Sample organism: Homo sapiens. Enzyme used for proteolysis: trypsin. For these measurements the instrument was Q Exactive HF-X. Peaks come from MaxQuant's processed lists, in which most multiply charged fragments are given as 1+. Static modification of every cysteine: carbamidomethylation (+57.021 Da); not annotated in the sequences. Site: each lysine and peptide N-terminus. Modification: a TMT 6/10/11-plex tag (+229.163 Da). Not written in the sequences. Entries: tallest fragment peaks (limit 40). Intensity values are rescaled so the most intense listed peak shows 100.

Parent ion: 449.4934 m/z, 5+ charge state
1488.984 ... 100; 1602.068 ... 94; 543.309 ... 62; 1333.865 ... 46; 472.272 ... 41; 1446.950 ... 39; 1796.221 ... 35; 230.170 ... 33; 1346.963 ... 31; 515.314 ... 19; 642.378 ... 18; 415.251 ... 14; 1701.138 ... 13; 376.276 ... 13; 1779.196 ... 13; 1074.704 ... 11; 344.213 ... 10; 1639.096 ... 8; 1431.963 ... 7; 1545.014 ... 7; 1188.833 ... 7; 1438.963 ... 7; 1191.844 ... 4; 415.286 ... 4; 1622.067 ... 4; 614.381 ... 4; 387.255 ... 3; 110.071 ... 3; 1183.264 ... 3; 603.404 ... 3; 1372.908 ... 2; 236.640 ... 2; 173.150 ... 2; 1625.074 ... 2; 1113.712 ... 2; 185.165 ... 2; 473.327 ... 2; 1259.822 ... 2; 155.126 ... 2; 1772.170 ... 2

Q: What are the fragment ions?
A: 230.170 (tag ion) | 344.213 (b(1)) | 376.276 (y(1)) | 387.255 (a(2)) | 415.251 (b(2)) | 415.286 (GK internal) | 472.272 (b(3)) | 515.314 (a(4)) | 543.309 (b(4)) | 603.404 (y(3)) | 614.381 (a(5)) | 642.378 (b(5)) | 1074.704 (y(6)) | 1431.963 (y(7)) | 1488.984 (y(8)) | 1602.068 (y(9)) | 1701.138 (y(10)) | 1772.170 (y(11))

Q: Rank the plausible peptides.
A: NAGAVIGKGGKNIK
Confidence in the match: 0.99

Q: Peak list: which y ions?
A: y1, y3, y6, y7, y8, y9, y10 and y11.

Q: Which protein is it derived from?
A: Heterogeneous nuclear ribonucleoprotein K (HNRNPK, P61978), residues 53 to 66.